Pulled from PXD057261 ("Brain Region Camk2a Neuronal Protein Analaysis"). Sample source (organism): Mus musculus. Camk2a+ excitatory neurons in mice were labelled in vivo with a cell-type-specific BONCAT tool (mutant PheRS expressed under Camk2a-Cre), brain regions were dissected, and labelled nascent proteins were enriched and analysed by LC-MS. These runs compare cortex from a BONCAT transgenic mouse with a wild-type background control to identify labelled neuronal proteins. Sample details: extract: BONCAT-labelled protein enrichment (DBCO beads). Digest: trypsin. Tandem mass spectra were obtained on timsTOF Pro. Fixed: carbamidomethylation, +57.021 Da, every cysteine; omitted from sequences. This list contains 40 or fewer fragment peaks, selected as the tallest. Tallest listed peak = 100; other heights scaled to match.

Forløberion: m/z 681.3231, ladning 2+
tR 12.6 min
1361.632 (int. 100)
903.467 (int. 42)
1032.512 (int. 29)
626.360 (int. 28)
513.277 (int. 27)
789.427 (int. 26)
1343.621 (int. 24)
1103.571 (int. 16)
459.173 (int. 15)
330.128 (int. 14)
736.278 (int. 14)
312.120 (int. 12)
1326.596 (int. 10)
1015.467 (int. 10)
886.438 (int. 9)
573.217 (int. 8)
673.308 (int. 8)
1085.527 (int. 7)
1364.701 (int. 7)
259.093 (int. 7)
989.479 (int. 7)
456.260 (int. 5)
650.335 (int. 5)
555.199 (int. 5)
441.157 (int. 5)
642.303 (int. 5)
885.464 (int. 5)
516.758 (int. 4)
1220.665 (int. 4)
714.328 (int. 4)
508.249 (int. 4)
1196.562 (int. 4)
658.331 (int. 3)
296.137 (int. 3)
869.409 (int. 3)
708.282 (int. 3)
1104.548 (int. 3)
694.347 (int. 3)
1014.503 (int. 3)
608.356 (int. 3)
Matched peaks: y4 (456.260), y5 +G (513.277), y6 +L (626.360), y7 +Y (789.427), y8 +N (903.467), y9 +E (1032.512), y9 2+ (516.758), b2 +(fo)-ET (259.093), b3 +A (330.128), b4 +E (459.173), b5 +N (573.217), b6 +Y (736.278), y6-H2O (608.356), y8-H2O (885.464), y8-NH3 (886.438), y9-H2O (1014.503), y9-NH3 2+ (508.249), y10-H2O (1085.527), b3-H2O (312.120), b4-H2O (441.157), b5-H2O (555.199), a6 (708.282), prec (1361.632), internal GHT (296.137)
Leading candidate: (fo)-ETAENYLGHTAK (85%)
Calculated mass: 1360.6259 Da; Matched intensity: 77%; Bonds covered: 7 of 11; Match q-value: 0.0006; From protein: Stress-70 protein, mitochondrial (Hspa9, P38647); Location: 176-187; Species: Mus musculus; Measured neutral mass: 1360.632 Da